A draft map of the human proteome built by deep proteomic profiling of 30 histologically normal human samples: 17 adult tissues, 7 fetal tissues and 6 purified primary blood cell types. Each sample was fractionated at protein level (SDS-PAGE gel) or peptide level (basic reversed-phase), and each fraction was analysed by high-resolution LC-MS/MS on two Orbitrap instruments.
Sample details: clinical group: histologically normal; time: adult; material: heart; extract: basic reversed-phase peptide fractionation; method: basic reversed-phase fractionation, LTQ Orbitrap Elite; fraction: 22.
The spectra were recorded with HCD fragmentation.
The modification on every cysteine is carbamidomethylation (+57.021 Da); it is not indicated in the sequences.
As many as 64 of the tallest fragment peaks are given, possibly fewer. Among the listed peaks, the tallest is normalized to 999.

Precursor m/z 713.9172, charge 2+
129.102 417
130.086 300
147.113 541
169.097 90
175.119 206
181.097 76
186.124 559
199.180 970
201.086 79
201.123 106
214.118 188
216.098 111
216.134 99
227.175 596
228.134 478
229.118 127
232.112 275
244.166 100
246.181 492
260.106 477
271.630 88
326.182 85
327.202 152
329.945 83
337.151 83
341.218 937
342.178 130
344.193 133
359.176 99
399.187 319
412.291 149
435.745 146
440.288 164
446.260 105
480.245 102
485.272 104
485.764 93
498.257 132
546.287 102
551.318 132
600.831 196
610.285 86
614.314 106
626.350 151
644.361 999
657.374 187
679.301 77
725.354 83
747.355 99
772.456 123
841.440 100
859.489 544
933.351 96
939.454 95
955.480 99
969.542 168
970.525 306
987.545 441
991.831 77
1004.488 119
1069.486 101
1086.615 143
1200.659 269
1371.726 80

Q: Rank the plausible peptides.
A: ILNVQSKPTAEVK
Confidence: near certain, 99%

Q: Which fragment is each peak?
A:
129.10  y1-H2O
130.09  y1-NH3
147.11  y1
186.12  int(NV-CO)
199.18  a2
201.09  int(AE)
201.12  int(EV-CO)
214.12  int(NV)
216.10  int(QS)
216.13  int(SK)
227.18  b2
228.13  int(LN)
229.12  int(EV)
246.18  y2
326.18  int(QSK-H2O)
327.20  int(LNV)
341.22  b3
342.18  int(NVQ)
344.19  int(QSK)
399.19  int(PTAE)
412.29  a4
440.29  b4
446.26  y4
485.27  y9-H2O^2+
485.76  y9-NH3^2+
498.26  int(PTAEV)
551.32  b5-NH3
600.83  y11^2+
626.35  y6-H2O
644.36  y6
657.37  y12^2+
772.46  y7
859.49  y8
969.54  y9-H2O
970.53  y9-NH3
987.55  y9
1086.62  y10
1200.66  y11

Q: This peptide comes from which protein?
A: Titin (TTN, Q8WZ42), residues 33321 to 33333.